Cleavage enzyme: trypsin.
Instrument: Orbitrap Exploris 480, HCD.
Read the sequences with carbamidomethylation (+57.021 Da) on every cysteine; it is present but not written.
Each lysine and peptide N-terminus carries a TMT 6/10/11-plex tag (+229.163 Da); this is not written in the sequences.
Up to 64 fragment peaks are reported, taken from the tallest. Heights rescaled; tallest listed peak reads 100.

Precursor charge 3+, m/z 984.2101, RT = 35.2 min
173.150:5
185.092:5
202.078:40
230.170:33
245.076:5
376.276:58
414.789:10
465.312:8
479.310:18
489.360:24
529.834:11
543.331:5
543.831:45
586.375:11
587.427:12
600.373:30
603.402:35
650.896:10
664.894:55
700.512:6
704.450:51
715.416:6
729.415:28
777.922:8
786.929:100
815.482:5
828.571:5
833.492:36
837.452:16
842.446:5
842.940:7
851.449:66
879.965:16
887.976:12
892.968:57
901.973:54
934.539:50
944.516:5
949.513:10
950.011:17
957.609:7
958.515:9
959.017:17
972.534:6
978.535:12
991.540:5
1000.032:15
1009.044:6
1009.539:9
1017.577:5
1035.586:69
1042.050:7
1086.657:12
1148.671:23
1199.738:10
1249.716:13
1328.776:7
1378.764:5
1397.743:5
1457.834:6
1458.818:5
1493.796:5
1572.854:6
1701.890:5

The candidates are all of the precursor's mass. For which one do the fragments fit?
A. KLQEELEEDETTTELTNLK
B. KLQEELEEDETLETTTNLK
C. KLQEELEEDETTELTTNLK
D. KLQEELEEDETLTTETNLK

Candidate D. Matches (b and y ions) = 27 for A, 29 for B, 27 for C and 32 for D.

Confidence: secure
Peak identities: [(786.93, "b9^2+"), (1035.59, "y7"), (851.45, "b10^2+"), (376.28, "y1"), (892.97, "b11-H2O^2+"), (664.89, "b7^2+"), (901.97, "b11^2+"), (704.45, "y4"), (934.54, "y6"), (543.83, "b5^2+"), (833.49, "y5"), (603.40, "y3"), (230.17, "whole tag"), (600.37, "b6^2+"), (729.42, "b8^2+"), (489.36, "y2"), (1148.67, "y8"), (479.31, "b4^2+"), (959.02, "b12^2+ isotope"), (950.01, "b12-NH3^2+"), (1000.03, "b13-H2O^2+"), (1249.72, "y9"), (1086.66, "b5"), (978.54, "p-NH3^3+"), (587.43, "b1"), (586.38, "y3-NH3"), (949.51, "b12-H2O^2+"), (414.79, "b3^2+"), (1199.74, "b6"), (958.52, "b12^2+"), (1009.54, "b13^2+ isotope"), (777.92, "b9-H2O^2+"), (1328.78, "b7"), (957.61, "b4"), (842.94, "b10-NH3^2+"), (1009.04, "b13^2+"), (1457.83, "b8"), (700.51, "b2"), (1572.85, "b9"), (842.45, "b10-H2O^2+"), (828.57, "b3"), (1378.76, "y10"), (1701.89, "b10"), (815.48, "y5-H2O"), (245.08, "int. ED"), (1017.58, "y7-H2O"), (1493.80, "y11")]